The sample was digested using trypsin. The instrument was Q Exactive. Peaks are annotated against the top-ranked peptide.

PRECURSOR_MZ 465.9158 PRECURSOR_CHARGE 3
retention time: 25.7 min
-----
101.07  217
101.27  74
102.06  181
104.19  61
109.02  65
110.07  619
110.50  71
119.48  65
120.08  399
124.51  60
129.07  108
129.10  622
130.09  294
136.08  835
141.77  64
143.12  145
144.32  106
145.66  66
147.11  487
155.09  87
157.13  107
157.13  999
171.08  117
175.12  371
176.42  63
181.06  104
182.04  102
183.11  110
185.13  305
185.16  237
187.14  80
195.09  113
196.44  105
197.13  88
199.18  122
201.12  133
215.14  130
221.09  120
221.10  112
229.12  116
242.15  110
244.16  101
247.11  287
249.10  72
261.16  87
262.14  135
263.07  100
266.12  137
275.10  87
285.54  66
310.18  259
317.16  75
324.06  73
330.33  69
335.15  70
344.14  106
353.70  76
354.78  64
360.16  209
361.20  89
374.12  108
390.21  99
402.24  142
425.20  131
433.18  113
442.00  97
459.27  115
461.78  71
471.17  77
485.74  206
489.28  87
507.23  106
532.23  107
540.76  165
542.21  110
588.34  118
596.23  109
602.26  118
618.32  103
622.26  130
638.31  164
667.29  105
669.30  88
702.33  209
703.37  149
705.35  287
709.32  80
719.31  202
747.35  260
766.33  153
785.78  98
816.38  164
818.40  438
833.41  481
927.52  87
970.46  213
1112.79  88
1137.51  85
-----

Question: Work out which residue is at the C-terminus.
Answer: Residue: arginine (R).

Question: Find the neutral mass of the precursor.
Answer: Taking the proton mass 1.00728 off the m/z and then multiplying by 3 gives 1394.726 Da.

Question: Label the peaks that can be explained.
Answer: 175.12 y1 | 402.24 y3 | 618.32 y5 | 705.35 y6 | 833.41 y7 | 970.46 y8 | 485.74 y8^2 | 185.13 b2 | 816.38 y7-17 | 540.76 y9-18^2 | 157.13 a2 | 101.07 Q immonium | 102.06 E immonium | 110.07 H immonium

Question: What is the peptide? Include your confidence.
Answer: ALLQHQSSENLR, probability 0.99

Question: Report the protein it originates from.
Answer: Rho-associated protein kinase 2 (ROCK2, A0A671WEK3), residues 499 to 510.

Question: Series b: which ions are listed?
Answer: b2.